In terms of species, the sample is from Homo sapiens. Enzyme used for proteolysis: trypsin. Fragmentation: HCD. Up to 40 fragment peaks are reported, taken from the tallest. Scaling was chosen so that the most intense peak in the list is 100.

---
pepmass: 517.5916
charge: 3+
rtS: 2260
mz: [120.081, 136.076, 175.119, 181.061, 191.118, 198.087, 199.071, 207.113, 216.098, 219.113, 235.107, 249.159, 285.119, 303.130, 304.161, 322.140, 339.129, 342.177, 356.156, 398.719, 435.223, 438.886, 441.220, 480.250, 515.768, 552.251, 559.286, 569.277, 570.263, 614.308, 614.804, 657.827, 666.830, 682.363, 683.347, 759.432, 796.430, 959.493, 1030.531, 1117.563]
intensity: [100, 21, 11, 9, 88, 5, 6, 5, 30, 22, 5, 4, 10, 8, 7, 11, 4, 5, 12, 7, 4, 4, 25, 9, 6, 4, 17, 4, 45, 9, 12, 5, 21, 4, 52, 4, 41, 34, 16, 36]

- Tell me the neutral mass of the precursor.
  A neutral mass of 1549.753 Da follows from (m/z − 1.00728) × 3.

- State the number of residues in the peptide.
  Peptide length = 13 residues.

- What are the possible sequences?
  AFSQSAYLIEHQ[Deamidated]R
Match probability: 0.99

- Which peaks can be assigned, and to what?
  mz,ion
175.119,y1 +R
304.161,y2 +Q[Deamidated]
441.220,y3 +H
570.263,y4 +E
683.347,y5 +I
342.177,y5²⁺
796.430,y6 +L
398.719,y6²⁺
959.493,y7 +Y
480.250,y7²⁺
1030.531,y8 +A
515.768,y8²⁺
1117.563,y9 +S
559.286,y9²⁺
666.830,y11²⁺ +SQ
219.113,b2 +AF
552.251,y4-H2O
614.308,y10-H2O²⁺
614.804,y10-NH3²⁺
657.827,y11-H2O²⁺
191.118,a2
198.087,int(SQ-H2O)
207.113,int(FS-CO)
216.098,int(SQ)
235.107,int(FS)
285.119,int(SQS-H2O)
303.130,int(SQS)
322.140,int(SAY)
435.223,int(SAYL)
120.081,F immonium
136.076,Y immonium

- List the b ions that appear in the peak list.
  b2.

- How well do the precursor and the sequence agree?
  The error is +0.3 ppm relative to the theoretical m/z of 517.5914.

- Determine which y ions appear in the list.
  y1, y2, y3, y4, y5, y6, y7, y8, y9 and y11.

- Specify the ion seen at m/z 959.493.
  mz=959.493; ion=y7; description=the last 7 residues (YLIEHQR), charge 1+